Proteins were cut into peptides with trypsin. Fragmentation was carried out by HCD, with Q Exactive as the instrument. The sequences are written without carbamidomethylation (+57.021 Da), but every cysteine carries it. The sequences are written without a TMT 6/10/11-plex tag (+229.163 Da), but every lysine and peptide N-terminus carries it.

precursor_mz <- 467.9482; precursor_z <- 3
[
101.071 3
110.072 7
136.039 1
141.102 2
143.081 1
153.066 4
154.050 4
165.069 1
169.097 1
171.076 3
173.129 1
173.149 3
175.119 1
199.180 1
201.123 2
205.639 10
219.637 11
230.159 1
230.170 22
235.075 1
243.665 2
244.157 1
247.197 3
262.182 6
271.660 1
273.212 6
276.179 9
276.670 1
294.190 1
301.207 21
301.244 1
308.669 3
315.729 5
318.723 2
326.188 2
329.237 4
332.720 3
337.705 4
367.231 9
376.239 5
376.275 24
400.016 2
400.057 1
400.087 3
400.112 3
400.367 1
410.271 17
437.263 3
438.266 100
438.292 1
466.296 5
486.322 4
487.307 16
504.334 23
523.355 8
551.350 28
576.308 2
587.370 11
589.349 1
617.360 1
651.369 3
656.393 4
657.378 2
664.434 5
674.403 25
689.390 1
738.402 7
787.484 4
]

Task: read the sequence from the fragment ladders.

The 3+ precursor ion, m/z 467.9482, has neutral mass 1400.823 Da.

The y series is read from the C-terminus and starts from water plus a proton (19.018):
y1 376.275: +357.257 = K(+229.16)
y2 504.334: +128.059 = Q
y3 651.369: +147.035 = M(+15.99)
y4 738.402: +87.033 = S
Beyond the last y ion, up to the whole peptide (MH+): 663.43 = an unassigned stretch

Stepping through the b ions from the N-terminus, beginning from a proton (1.007):
b1 301.207: +300.200 = A with the terminal +229.16
b2 438.266: +137.059 = H
b3 551.350: +113.084 = L/I
b4 664.434: +113.084 = L/I

So the match is AHILSM(ox)QK, and its mass works out to 1400.822 Da. The masses do not tell L from I, so that choice is not read from the ladders.

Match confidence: 99%
Annotated peaks: 101.071 [immonium Q]; 110.072 [immonium H]; 173.129 [int(LS-CO)]; 201.123 [int(LS)]; 219.637 [b2++]; 230.170 [whole tag]; 235.075 [int(SM(ox))]; 244.157 [y2-NH3++]; 273.212 [a1+]; 276.179 [b3++]; 294.190 [y3-CH4SO++]; 301.207 [b1+]; 326.188 [y3++]; 332.720 [b4++]; 367.231 [b5-H2O++]; 376.239 [b5++]; 376.275 [y1+]; 410.271 [a2+]; 438.266 [b2+]; 486.322 [y2-H2O+]; 487.307 [y2-NH3+]; 504.334 [y2+]; 523.355 [a3+]; 551.350 [b3+]; 587.370 [y3-CH4SO+]; 651.369 [y3+]; 664.434 [b4+]; 674.403 [y4-CH4SO+]; 738.402 [y4+]; 787.484 [y5-CH4SO+]